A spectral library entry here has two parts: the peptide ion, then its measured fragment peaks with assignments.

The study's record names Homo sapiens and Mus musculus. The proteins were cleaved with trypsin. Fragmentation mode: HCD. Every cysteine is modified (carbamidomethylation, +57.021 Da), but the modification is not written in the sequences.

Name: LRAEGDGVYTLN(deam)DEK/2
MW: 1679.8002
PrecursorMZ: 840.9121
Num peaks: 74
120.081 67
129.103 470 y1-H2O
130.087 248 y1-NH3
136.076 272 imm. Y
136.086 48
138.055 51
142.750 45
147.102 53
147.113 620 y1
148.039 38
171.076 70
175.119 61
183.114 47
201.089 54 int AE
201.123 63
204.086 52
217.082 77
217.130 108
217.151 311
217.173 160
217.204 58
231.061 80 int N(deam)D
240.134 217
253.165 171 b2-NH3
258.145 750 y2-H2O
270.192 113 b2
276.123 48
276.156 999 y2
287.609 48
303.396 73
303.438 87
315.202 74
360.104 79 int N(deam)DE
391.184 666 y3
408.557 44
470.271 189 b4
488.194 55 y4-H2O
506.210 988 y4
531.759 57 b10++
601.280 54 y5-H2O
619.293 244 y5
642.320 706 b6
703.336 52 b13++
720.209 64
720.337 179 y6
721.351 58
770.411 152
798.415 243 b8
823.393 85
831.904 142 precursor-H2O++
883.396 93 y7
933.469 111
961.488 331 b9
962.464 136
963.491 61
965.419 129
1018.489 89
1034.519 85
1039.484 206 y9
1045.511 68 b10-NH3
1062.523 243 b10
1062.756 54
1147.609 279 a11
1163.528 66
1175.611 307 b11
1176.599 197
1211.556 64 y11
1290.638 354 b12
1291.609 103
1405.662 391 b13
1407.666 82
1411.597 67 y13
1506.681 58
1534.692 106 b14
Certainty: 99%